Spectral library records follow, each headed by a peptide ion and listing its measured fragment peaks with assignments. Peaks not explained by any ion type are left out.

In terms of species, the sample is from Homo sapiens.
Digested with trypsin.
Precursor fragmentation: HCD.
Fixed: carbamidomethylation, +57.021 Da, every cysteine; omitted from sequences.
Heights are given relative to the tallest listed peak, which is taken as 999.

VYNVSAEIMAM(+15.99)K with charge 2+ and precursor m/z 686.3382
896.423  999 <y8>
377.183  777 <b3>
235.145  724 <a2>
136.076  506 <imm. Y>
263.139  383 <b2>
1109.538  377 <y10>
809.395  290 <y7>
832.430  250 <y8-CH4SO>
995.499  246 <y9>
278.114  238 <YN internal>
186.125  216 <NV-CO internal>
738.356  214 <y6>
448.257  197 <a4>
476.253  186 <b4>
496.229  173 <y4>
365.185  169 <y3>
1045.535  127 <y10-CH4SO>
214.119  118 <NV internal>
294.149  112 <y2>
609.310  109 <y5>
147.113  53 <y1>
563.279  47 <b5>
720.348  43 <y6-H2O>
129.103  41 <y1-H2O>
301.187  31 <y3-CH4SO>
432.231  31 <y4-CH4SO>
130.087  19 <y1-NH3>
ID confidence: secure